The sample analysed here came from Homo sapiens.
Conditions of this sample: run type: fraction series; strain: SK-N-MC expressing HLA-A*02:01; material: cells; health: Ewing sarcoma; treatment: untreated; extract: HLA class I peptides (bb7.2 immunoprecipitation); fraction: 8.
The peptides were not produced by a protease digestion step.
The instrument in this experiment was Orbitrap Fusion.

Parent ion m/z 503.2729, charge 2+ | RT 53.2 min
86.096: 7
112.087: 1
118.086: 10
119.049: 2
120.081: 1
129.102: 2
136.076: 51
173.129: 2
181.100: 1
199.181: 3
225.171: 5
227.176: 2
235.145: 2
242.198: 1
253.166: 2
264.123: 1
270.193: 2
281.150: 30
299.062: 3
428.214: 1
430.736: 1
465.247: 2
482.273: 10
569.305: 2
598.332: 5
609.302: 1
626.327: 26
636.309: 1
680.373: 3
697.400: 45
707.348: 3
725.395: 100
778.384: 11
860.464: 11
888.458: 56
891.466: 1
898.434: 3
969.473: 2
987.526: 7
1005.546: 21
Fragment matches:
86.096,imm(L/I)
112.087,imm(R-NH3)
118.086,y1
136.076,imm(Y)
242.198,a2
253.166,b2-NH3
270.193,b2
281.150,y2
465.247,b4-NH3
482.273,b4
569.305,b5
598.332,a6
609.302,b6-NH3
626.327,b6
697.400,a7
725.395,b7
860.464,a8
888.458,b8
Leading candidate: RLPDSGVYV
Posterior probability: 0.99
Mods: none
Calculated mass: 1004.5291 Da
Precursor mass error: +2.1 ppm
Bonds covered: 6 of 8
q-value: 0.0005
Protein's organism: Homo sapiens
Stretches of unproven order: R1-L2, P3-D4